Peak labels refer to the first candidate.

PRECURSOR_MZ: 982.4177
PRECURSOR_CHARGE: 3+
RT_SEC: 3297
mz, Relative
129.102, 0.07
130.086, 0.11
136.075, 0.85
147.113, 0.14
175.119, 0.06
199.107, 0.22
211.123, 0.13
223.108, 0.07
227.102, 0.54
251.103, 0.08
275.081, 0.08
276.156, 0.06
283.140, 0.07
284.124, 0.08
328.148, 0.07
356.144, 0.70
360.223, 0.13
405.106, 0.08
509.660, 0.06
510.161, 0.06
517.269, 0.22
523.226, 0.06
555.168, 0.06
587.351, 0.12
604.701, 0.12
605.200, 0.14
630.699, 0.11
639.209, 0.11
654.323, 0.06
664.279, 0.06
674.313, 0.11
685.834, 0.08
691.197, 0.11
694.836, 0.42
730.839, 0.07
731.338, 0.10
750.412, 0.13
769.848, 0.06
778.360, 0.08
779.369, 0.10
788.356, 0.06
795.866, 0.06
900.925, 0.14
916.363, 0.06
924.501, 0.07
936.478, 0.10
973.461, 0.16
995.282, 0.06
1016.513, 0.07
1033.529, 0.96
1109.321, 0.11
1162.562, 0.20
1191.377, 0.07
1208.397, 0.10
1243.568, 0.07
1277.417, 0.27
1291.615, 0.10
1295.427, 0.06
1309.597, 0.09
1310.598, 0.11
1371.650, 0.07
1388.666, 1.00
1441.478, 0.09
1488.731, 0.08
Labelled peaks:
129.102	y1-H2O
130.086	y1-NH3
136.075	imm. Y
147.113	y1
199.107	internal PE-CO
223.108	internal SY-CO
227.102	internal PE
251.103	internal SY
275.081	internal C[+57.0215]N
284.124	internal EPG
356.144	internal PEE
360.223	y3
405.106	b3
517.269	y9(2+)
587.351	y5
674.313	internal PGEYNI
685.834	y12-H2O(2+)
691.197	b6
694.836	y12(2+)
750.412	y6
936.478	y8
995.282	b9
1033.529	y9
1109.321	b10
1162.562	y10
1191.377	b11-NH3
1208.397	b11
1277.417	b12-H2O
1291.615	y11
1295.427	b12
1371.650	y12-NH3
1388.666	y12
Ranked matches: {"C[+57.0215]EDNGDGSC[+57.0215]NVSYVPEEPGEYNINVK": "90%"}
Mods: carbamidomethylation on C1 and carbamidomethylation on C9
Theoretical neutral mass: 2944.2127 Da
Precursor error: +6.3 ppm
Explained intensity: 73%
Bonds covered: 15 of 25
Source protein: Filamin-A-like (LOC116305872, A0A6P8IWE9)
Residues: 1663-1688

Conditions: The biological material was derived from Actinia fragacea. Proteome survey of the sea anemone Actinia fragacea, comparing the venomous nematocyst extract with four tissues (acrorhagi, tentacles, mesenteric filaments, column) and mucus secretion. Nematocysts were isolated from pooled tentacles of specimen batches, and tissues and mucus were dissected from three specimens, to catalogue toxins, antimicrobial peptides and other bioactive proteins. Recorded for this sample: material: nematocysts; extract: SDT buffer protein extract, trypsin digest. Digestion: trypsin. Recorded on Q Exactive HF.